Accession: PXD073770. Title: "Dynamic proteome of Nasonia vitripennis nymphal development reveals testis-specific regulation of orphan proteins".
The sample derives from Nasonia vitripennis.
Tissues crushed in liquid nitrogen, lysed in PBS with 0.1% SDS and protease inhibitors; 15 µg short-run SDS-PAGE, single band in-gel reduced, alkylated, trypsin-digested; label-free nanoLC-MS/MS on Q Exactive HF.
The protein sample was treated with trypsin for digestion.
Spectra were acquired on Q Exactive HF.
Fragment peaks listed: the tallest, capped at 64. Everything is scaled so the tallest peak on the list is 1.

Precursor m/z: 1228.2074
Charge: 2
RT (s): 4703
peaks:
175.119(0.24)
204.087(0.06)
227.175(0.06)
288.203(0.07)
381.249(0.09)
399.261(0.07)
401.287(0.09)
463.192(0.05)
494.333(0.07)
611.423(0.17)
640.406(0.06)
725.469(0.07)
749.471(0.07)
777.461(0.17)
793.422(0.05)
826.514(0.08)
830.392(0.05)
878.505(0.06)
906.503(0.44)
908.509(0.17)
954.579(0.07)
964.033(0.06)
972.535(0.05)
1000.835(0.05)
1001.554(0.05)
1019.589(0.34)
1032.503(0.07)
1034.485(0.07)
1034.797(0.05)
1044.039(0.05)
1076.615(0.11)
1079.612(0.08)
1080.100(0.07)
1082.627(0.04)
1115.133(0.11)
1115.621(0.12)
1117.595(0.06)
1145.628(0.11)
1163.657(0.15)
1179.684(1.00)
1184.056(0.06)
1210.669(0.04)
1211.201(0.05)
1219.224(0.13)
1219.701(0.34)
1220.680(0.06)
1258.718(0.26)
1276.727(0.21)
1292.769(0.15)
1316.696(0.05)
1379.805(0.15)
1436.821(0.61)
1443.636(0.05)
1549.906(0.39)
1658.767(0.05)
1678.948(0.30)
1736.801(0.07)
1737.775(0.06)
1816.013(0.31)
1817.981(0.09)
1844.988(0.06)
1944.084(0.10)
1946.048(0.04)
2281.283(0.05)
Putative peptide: LIATLQHEIGSLPQQTNPILIR
How sure: confident
Molecular formula: C110H187N31O32 | Error: +1.8 ppm | Explained intensity: 80% | Bonds covered: 19 of 21 | Protein: Prolyl endopeptidase (A0A7M7LLY6) | Neutral mass: 2454.400 Da
Peak annotations: 175.12 is y1 | 227.18 is b2 | 288.20 is y2 | 381.25 is b4-H2O | 399.26 is b4 | 401.29 is y3 | 494.33 is b5-H2O | 611.42 is y5 | 640.41 is b6 | 725.47 is y6 | 749.47 is a7 | 777.46 is b7 | 826.51 is y7 | 878.51 is a8 | 906.50 is b8 | 908.51 is y16²⁺ | 954.58 is y8 | 964.03 is y17-NH3²⁺ | 972.54 is y17²⁺ | 1019.59 is b9 | 1076.62 is b10 | 1079.61 is y19²⁺ | 1082.63 is y9 | 1115.13 is y20²⁺ | 1145.63 is b11-H2O | 1179.68 is y10 | 1219.70 is precursor-NH3²⁺ | 1258.72 is b12-H2O | 1276.73 is b12 | 1292.77 is y11 | 1379.81 is y12 | 1436.82 is y13 | 1549.91 is y14 | 1678.95 is y15 | 1816.01 is y16 | 1844.99 is b17 | 1944.08 is y17 | 2281.28 is b21